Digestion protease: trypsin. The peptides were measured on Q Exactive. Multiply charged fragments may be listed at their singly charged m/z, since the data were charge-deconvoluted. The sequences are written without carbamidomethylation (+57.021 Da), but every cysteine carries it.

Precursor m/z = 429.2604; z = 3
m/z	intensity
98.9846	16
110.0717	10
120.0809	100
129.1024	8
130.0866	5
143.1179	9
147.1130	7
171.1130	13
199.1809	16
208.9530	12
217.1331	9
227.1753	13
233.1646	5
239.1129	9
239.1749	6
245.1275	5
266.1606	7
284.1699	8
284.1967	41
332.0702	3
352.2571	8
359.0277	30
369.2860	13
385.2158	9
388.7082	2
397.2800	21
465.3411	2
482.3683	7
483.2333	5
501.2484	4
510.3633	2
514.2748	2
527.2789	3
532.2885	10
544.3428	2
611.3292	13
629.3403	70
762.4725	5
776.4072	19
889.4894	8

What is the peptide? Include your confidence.
LGLLLFPFTHK
Confidence in the match: secure
Next best: none found

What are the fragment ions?
H immonium 110.0717 | F immonium 120.0809 | y1-H2O 129.1024 | y1-NH3 130.0866 | a2 143.1179 | y1 147.1130 | b2 171.1130 | LL-CO internal 199.1809 | FP-CO internal 217.1331 | LL internal 227.1753 | TH internal 239.1129 | FP internal 245.1275 | y2-H2O 266.1606 | y2 284.1699 | b3 284.1967 | a4 369.2860 | y3 385.2158 | y6++ 388.7082 | b4 397.2800 | a5 482.3683 | PFTH internal 483.2333 | b5 510.3633 | y4-H2O 514.2748 | y4 532.2885 | y5-H2O 611.3292 | y5 629.3403 | y6 776.4072 | y7 889.4894

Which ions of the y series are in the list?
y1, y2, y3, y4, y5, y6 and y7.

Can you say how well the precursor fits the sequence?
Since the calculated m/z is 429.2604, the error works out to 0.0 ppm.

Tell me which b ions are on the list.
b2, b3, b4 and b5.

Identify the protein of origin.
Protein YIF1 (NEMVEDRAFT_v1g99242, A7RZV4), residues 60 to 70.